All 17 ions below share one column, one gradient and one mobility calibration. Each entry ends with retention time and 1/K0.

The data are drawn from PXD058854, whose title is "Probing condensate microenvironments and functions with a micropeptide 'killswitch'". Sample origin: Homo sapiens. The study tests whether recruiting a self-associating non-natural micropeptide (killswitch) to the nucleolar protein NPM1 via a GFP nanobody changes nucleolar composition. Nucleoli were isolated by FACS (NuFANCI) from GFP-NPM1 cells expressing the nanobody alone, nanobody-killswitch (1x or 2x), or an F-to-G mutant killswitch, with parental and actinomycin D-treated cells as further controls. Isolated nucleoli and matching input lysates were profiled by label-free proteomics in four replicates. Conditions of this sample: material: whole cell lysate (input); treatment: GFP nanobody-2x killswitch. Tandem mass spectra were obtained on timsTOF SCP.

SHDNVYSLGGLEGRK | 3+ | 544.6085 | 24.0 min | 0.839
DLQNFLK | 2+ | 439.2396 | 36.4 min | 0.791
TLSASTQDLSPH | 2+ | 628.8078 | 22.3 min | 0.939
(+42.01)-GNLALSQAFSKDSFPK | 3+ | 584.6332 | 32.0 min | 0.874
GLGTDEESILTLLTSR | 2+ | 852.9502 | 58.6 min | 1.095
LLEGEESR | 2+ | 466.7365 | 14.1 min | 0.812
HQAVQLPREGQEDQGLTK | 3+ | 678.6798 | 20.4 min | 0.908
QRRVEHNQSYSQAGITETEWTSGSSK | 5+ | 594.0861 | 21.1 min | 0.899
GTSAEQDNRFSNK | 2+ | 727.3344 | 11.4 min | 0.990
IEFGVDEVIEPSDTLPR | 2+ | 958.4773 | 47.1 min | 1.171
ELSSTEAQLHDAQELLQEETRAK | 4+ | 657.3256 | 41.6 min | 0.913
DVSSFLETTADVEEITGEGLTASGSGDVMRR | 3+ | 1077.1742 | 57.1 min | 1.250
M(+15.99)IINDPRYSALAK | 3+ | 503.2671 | 27.1 min | 0.864
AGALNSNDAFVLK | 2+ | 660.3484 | 34.8 min | 0.969
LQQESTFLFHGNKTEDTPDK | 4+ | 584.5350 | 26.8 min | 0.888
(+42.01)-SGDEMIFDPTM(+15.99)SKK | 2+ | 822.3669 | 35.1 min | 1.070
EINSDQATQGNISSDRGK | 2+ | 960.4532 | 13.5 min | 1.145